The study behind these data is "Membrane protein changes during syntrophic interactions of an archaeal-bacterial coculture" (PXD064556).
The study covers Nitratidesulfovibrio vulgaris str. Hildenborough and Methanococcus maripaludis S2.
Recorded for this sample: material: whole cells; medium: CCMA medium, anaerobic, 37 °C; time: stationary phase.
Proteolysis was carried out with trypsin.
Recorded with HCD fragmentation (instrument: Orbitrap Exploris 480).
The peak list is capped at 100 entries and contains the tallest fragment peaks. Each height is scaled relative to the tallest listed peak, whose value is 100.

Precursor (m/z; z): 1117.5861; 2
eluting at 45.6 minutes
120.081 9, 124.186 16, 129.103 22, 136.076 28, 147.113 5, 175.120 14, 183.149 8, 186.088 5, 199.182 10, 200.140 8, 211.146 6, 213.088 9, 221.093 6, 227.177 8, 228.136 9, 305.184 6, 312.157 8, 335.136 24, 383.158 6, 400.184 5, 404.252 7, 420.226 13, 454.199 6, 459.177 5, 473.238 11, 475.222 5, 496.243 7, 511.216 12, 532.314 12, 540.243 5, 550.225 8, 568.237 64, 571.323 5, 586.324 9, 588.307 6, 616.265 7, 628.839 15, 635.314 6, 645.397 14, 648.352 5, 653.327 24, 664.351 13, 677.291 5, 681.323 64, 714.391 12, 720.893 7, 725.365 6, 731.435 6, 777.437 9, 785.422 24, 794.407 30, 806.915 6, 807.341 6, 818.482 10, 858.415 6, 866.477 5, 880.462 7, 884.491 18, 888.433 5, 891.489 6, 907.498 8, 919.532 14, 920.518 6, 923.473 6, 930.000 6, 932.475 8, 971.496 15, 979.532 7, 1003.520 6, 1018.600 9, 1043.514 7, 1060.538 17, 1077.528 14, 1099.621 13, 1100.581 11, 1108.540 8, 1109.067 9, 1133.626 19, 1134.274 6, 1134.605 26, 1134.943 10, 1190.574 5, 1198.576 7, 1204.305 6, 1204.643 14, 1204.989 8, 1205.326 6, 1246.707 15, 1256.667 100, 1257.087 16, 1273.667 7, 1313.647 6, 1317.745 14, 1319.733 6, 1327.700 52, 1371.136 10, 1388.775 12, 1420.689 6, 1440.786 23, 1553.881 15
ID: [-17.0265]-QLNDGGILLAPVGAHFQTLMR (prob. 0.60); else [-17.0265]-QLNDGGILIAPVGAHFQTLMR (prob. 0.30)
Peaks accounted for for the leading candidate: y1 +R 175.120 | y5 648.352 | y7 +HF 932.475 | y8 +A 1003.520 | y9 +G 1060.538 | y11 +PV 1256.667 | y11^2 628.839 | y12 +A 1327.700 | y12^2 664.351 | y13 +L 1440.786 | y13^2 720.893 | y14 +L 1553.881 | y14^2 777.437 | b4 454.199 | b5 +G 511.216 | b6 +G 568.237 | b7 +I 681.323 | b8 +L 794.407 | b9 +L 907.498 | y9-17 1043.514 | b6-18 550.225 | a6 540.243 | a7 653.327 | prec-17^2 1109.067 | int IL-28 199.182 | int LN-28 200.140 | int IL 227.177 | int LN 228.136 | int LNDG 400.184 | F immonium 120.081